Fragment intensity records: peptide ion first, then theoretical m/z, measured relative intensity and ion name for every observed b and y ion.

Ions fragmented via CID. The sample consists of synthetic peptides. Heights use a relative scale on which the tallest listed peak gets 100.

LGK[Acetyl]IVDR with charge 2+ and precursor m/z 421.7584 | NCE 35
171.113 6 b2
175.119 12 y1
290.146 24 y2
336.706 66 y5²⁺
341.218 98 b3
365.216 8 y6²⁺
389.214 63 y3
454.302 23 b4
502.298 100 y4
553.371 12 b5
668.398 8 b6
672.404 26 y5
729.425 33 y6

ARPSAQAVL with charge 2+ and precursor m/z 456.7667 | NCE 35
228.146 2 b2
231.170 3 y2
341.685 14 b7²⁺
391.219 100 b8²⁺
483.267 1 b5
611.326 2 b6
682.363 15 b7
685.388 4 y7
781.432 7 b8

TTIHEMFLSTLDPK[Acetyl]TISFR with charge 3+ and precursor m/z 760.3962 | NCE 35
261.655 1 y4²⁺
322.187 8 y2
357.168 1 b6²⁺
397.232 3 y6²⁺
409.219 43 y3
430.702 4 b7²⁺
445.758 62 y7²⁺
453.246 2 b4
487.244 5 b8²⁺
503.272 29 y8²⁺
522.303 14 y4
530.760 7 b9²⁺
559.814 7 y9²⁺
581.284 11 b10²⁺
582.288 3 b5
610.338 13 y10²⁺
623.351 26 y5
637.826 16 b11²⁺
653.854 11 y11²⁺
695.340 94 b12²⁺
710.396 4 y12²⁺
713.329 3 b6
743.866 7 b13²⁺
783.930 3 y13²⁺
793.457 7 y6
828.919 12 b14²⁺
849.450 2 y14²⁺
860.397 11 b7
879.443 11 b15²⁺
890.509 100 y7
913.971 4 y15²⁺
935.985 47 b16²⁺
973.481 28 b8
979.501 21 b17²⁺
982.501 5 y16²⁺
1005.536 89 y8
1039.043 4 y17²⁺
1053.035 10 b18²⁺
1060.513 13 b9
1118.620 10 y9
1161.561 7 b10
1219.668 1 y10
1274.645 6 b11
1389.672 23 b12

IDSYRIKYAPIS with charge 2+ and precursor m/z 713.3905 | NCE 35
229.118 3 b2
316.150 30 b3
387.224 10 y4
520.282 3 b8²⁺
550.287 3 y5
555.819 9 y9²⁺
599.335 100 y10²⁺
604.327 8 b10²⁺
635.315 11 b5
656.848 7 y11²⁺
660.869 56 b11²⁺
678.382 5 y6
748.399 11 b6
791.466 3 y7
876.494 32 b7
947.567 2 y8
1039.557 20 b8
1110.594 83 b9
1197.663 3 y10
1207.647 7 b10

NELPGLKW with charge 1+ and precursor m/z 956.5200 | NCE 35
333.192 6 y2
357.177 5 b3
446.276 2 y3
503.298 1 y4
511.251 3 b5
600.350 100 y5
624.335 20 b6
713.434 38 y6
752.430 5 b7
842.477 3 y7

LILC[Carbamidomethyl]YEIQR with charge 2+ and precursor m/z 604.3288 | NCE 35
175.119 2 y1
227.175 26 b2
303.178 9 y2
340.259 10 b3
416.262 15 y3
434.703 4 y6²⁺
491.245 100 y7²⁺
500.290 9 b4
545.304 19 y4
547.787 10 y8²⁺
663.353 5 b5
708.367 51 y5
792.396 9 b6
868.398 51 y6
905.480 6 b7
981.482 82 y7
1033.539 6 b8

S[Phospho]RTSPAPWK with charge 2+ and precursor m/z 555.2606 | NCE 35
256.597 9 b4²⁺
299.671 3 y5²⁺
324.107 8 b2
333.192 9 y2
340.642 10 b6²⁺
343.187 2 y6²⁺
389.168 6 b7²⁺
425.154 9 b3
430.245 95 y3
471.761 100 y8²⁺
482.208 13 b8²⁺
501.282 5 y4
512.186 40 b4
598.335 28 y5
609.239 3 b5
680.276 64 b6
685.367 12 y6
777.329 6 b7
786.414 25 y7
963.408 32 b8

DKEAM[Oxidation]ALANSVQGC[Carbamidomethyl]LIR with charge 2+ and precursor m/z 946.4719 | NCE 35
288.203 3 y2
373.172 5 b3
401.287 14 y3
444.209 8 b4
561.318 8 y4
591.244 14 b5
618.339 57 y5
662.281 11 b6
724.871 3 y13²⁺
746.398 49 y6
775.365 24 b7
802.874 3 b15²⁺
845.466 22 y7
846.403 35 b8
888.958 73 y16²⁺
932.498 43 y8
960.445 8 b9
1046.541 81 y9
1047.478 51 b10
1117.578 100 y10
1146.546 11 b11
1230.662 43 y11
1274.604 16 b12
1301.699 43 y12
1448.735 11 y13
1491.657 5 b14
1519.772 14 y14
1648.815 5 y15
1717.825 11 b16

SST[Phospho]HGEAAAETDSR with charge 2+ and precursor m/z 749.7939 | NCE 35
262.151 88 y2
356.085 2 b3
377.178 3 y3
446.663 1 b9²⁺
478.226 31 y4
493.144 8 b4
503.725 4 y10²⁺
550.166 3 b5
561.709 1 b11²⁺
572.255 100 y11²⁺
607.268 23 y5
619.222 7 b12²⁺
662.738 9 b13²⁺
678.305 40 y6
679.208 36 b6
706.278 5 y13²⁺
820.380 41 y8
821.283 36 b8
892.320 14 b9
949.422 23 y9
1006.444 61 y10
1021.362 12 b10
1122.410 4 b11
1143.503 5 y11
1237.437 52 b12
1324.469 2 b13

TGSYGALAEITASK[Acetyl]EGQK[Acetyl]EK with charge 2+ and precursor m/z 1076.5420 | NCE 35
446.261 13 y3
466.193 1 b5
537.230 2 b6
574.320 5 y4
631.341 30 y5
650.314 5 b7
716.370 1 y12²⁺
721.352 5 b8
760.384 38 y6
761.375 8 b15²⁺
789.886 1 b16²⁺
843.949 2 y15²⁺
850.394 16 b9
853.915 1 b17²⁺
872.460 4 y16²⁺
930.489 34 y7
938.968 2 b18²⁺
953.991 5 y17²⁺
963.478 30 b10
997.508 3 y18²⁺
1003.489 1 b19²⁺
1017.521 92 y8
1026.018 1 y19²⁺
1064.526 10 b11
1088.558 46 y9
1135.563 16 b12
1189.606 100 y10
1222.595 7 b13
1302.690 48 y11
1392.701 6 b14
1431.733 47 y12
1502.770 46 y13
1521.743 18 b15
1578.765 4 b16
1615.854 14 y14
1686.891 3 y15
1706.823 9 b17
1743.912 4 y16
1876.929 7 b18

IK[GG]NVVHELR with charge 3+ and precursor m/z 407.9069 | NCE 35
175.119 2 y1
277.656 24 y4²⁺
288.203 15 y2
327.190 7 y5²⁺
334.708 1 b5²⁺
356.229 3 b2
376.724 2 y6²⁺
417.246 17 y3
433.746 25 y7²⁺
467.759 9 b7²⁺
470.272 2 b3
524.301 2 b8²⁺
554.305 100 y4
569.341 21 b4
653.373 7 y5
668.409 9 b5
752.441 1 y6
866.484 1 y7

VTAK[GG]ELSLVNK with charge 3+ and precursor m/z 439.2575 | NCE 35
147.113 2 y1
201.123 31 b2
237.158 4 y4²⁺
257.653 4 b4²⁺
261.156 9 y2
272.160 15 b3
280.674 13 y5²⁺
322.174 9 b5²⁺
337.216 17 y6²⁺
360.224 54 y3
378.716 43 b6²⁺
401.737 9 y7²⁺
422.232 27 b7²⁺
473.308 39 y4
478.774 18 b8²⁺
514.298 7 b4
522.806 15 y8²⁺
528.308 7 b9²⁺
558.325 100 y9²⁺
560.340 100 y5
585.330 10 b10²⁺
608.848 33 y10²⁺
643.341 15 b5
673.424 12 y6
756.425 10 b6
802.467 3 y7
843.457 3 b7
956.541 1 b8